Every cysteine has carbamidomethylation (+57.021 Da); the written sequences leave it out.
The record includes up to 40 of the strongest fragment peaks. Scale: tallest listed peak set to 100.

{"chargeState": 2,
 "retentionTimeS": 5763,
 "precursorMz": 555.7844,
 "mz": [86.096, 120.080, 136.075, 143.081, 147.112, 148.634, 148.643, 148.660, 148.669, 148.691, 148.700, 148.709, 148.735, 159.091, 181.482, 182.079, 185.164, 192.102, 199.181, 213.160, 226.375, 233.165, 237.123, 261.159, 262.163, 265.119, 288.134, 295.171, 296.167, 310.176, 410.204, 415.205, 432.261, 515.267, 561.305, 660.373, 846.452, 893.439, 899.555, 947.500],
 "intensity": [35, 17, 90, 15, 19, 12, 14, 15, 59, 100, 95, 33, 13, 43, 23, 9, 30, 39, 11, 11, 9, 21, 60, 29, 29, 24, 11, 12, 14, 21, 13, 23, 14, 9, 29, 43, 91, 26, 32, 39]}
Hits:
1. YTWVEWVK - very strong
Formula: C56H75N11O13 | Calculated mass: 1109.5546 Da | Cleavages seen: 6 of 7 | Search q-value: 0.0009 | Neutral mass: 1109.554 Da | Termini: one end was not made by the enzyme
Fragment annotation: 846.452 y6 | 136.075 imm. Y | 237.123 a2 | 159.091 imm. W | 660.373 y5 | 947.500 y7 | 561.305 y4 | 265.119 b2 | 147.112 y1 | 432.261 y3

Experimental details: Species of origin: Homo sapiens. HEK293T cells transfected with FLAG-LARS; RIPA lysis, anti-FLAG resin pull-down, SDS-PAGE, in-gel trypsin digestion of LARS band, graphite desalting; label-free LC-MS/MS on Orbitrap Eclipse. Recorded for this sample: strain: HEK293T; material: cells; genotype: overexpression of FLAG-tagged LARS; extract: anti-FLAG affinity purification, in-gel digest of LARS band. The protease here was trypsin. Mass spectrometer used: Orbitrap Eclipse.